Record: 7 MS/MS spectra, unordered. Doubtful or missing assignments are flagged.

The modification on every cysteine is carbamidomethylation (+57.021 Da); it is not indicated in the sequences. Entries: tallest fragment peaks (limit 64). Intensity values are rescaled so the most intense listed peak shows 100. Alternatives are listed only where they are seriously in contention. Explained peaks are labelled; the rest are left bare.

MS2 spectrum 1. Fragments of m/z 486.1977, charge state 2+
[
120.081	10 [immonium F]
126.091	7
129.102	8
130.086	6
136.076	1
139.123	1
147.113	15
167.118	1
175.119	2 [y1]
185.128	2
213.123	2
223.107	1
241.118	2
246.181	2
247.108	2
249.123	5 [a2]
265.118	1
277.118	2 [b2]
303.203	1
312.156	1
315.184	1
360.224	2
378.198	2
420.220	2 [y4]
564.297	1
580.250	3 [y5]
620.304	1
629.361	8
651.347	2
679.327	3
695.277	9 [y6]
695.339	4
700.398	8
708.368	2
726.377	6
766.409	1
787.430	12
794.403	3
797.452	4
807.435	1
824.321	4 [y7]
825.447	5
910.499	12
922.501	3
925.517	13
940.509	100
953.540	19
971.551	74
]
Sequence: FEDCSSAR
Posterior probability: 90%

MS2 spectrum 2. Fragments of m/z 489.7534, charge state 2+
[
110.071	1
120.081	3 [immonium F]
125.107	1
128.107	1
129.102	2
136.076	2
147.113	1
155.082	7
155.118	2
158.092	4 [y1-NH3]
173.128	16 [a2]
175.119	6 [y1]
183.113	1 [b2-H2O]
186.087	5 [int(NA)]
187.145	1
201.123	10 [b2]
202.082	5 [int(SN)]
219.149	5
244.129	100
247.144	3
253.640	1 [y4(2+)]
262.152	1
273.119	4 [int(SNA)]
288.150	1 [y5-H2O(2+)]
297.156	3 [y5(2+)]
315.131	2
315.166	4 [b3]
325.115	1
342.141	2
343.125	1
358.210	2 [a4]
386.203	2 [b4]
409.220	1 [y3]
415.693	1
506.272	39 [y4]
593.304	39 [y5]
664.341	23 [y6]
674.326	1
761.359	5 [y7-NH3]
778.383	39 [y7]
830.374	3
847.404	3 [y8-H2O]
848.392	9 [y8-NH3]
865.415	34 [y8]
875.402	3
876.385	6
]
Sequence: LSNASPSFR
Posterior probability: 99%

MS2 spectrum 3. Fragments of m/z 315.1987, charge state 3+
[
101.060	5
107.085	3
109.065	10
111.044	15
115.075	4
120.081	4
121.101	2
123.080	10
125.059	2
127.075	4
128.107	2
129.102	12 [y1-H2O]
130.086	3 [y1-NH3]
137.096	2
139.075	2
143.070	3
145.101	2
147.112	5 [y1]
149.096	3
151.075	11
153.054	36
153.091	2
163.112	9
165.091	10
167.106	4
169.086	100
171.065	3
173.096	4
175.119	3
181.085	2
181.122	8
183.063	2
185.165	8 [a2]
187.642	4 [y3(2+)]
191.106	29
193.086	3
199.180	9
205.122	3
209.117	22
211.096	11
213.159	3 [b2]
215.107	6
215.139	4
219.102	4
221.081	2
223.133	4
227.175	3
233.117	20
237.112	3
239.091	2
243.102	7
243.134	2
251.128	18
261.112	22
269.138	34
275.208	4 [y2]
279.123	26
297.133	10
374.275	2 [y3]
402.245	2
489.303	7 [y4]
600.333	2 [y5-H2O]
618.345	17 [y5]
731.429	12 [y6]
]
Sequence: VLLEDVKK
Posterior probability: 90%

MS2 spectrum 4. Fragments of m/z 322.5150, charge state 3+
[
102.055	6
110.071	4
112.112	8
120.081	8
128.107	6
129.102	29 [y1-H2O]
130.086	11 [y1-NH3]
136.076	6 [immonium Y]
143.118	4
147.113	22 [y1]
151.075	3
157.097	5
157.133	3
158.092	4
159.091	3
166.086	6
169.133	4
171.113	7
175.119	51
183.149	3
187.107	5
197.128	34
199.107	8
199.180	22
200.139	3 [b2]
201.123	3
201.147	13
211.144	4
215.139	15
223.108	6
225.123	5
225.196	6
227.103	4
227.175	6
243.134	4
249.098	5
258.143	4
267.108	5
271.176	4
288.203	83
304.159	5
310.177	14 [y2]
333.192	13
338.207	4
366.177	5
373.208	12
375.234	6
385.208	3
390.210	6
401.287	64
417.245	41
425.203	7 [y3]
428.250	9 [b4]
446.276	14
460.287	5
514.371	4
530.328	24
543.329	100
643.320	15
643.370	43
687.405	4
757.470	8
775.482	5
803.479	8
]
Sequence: AKLDLDYK
Posterior probability: 90%

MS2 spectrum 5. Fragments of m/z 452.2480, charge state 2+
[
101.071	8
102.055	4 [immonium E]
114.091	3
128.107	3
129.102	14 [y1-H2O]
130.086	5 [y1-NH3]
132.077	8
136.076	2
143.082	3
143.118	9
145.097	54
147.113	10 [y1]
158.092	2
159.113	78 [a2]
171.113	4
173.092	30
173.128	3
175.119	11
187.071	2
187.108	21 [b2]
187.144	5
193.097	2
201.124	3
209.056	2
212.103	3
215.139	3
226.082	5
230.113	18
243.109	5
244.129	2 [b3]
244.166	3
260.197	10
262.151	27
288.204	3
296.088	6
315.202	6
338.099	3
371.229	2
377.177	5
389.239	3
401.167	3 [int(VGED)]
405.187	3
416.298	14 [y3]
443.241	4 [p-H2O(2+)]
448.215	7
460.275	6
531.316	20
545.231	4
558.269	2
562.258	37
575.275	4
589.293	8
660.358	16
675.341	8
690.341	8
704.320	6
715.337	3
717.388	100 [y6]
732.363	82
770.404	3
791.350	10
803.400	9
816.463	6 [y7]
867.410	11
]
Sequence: SVGEDIRK
Posterior probability: 85%

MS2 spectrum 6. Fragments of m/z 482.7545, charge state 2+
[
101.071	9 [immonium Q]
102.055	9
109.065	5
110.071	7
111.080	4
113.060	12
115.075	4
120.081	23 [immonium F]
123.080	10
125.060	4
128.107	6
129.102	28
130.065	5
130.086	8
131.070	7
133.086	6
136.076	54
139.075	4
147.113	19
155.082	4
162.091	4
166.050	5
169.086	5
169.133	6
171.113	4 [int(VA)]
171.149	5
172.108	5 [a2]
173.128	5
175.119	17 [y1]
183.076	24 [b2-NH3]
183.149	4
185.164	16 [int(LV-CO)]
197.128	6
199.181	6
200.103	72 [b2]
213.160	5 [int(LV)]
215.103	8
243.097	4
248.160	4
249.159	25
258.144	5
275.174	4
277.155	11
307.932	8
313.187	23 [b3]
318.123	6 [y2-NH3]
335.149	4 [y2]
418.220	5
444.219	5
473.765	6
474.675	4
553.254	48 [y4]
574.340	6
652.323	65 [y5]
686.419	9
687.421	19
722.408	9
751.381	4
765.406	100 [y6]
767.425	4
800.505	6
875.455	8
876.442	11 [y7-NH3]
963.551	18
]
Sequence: AQLVAFCR
Posterior probability: 85%

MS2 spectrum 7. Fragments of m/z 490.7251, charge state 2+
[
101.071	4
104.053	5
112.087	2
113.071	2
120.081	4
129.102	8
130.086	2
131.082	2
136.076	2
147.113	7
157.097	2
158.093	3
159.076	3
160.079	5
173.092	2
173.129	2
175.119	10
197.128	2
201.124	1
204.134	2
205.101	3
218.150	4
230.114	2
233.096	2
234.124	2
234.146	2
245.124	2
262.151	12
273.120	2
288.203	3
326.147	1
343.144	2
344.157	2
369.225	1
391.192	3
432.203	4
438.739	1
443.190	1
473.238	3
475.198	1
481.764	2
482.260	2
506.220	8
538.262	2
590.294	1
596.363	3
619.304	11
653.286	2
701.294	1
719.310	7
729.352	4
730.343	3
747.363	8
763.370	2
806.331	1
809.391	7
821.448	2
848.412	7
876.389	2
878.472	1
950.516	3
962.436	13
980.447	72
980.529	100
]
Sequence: no confident match

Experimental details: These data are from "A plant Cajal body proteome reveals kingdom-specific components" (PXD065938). Material from Nicotiana benthamiana was analysed. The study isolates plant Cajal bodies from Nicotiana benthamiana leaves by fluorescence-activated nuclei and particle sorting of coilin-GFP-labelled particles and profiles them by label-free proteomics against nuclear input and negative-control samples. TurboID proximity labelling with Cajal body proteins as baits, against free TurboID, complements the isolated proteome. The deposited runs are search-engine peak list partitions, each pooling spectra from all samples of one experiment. Digestion: trypsin. Charge deconvolution was applied to those fragments whose charge was readable.